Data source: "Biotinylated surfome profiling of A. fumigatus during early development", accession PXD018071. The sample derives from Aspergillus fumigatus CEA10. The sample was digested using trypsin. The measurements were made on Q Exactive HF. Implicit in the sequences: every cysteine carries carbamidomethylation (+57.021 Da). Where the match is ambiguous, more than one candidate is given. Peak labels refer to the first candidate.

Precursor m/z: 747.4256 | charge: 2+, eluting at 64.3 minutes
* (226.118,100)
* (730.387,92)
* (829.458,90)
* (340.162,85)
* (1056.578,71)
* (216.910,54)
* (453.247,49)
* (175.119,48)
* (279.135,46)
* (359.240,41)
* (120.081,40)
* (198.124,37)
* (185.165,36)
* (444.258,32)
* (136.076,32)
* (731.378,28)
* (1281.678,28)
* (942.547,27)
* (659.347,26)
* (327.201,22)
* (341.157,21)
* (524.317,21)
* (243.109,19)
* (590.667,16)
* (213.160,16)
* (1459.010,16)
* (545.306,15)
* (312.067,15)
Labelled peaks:
175.119: y1+
185.165: a2+
198.124: int PQ-CO
213.160: b2+
226.118: int PQ
243.109: int QN
327.201: int NLV
340.162: int PQN
359.240: y3+
453.247: int LPQN
545.306: y5+
659.347: y6+
730.387: y7+
829.458: y8+
942.547: y9+
1056.578: y10+
1281.678: y12+
Peptide call: VLPQNLVANADLAR - confident, 99%
Mods: none | Formula: C65H112N20O20 | Precursor mass error: +0.3 ppm | Intensity explained: 71% | Protein: Large ribosomal subunit protein uL4 C-terminal domain-containing protein (KXV57_006078, A0A229XRB6) | Taxon: Aspergillus fumigatus | Neutral mass: 1492.837 Da | Peptide ends: one end was not made by the enzyme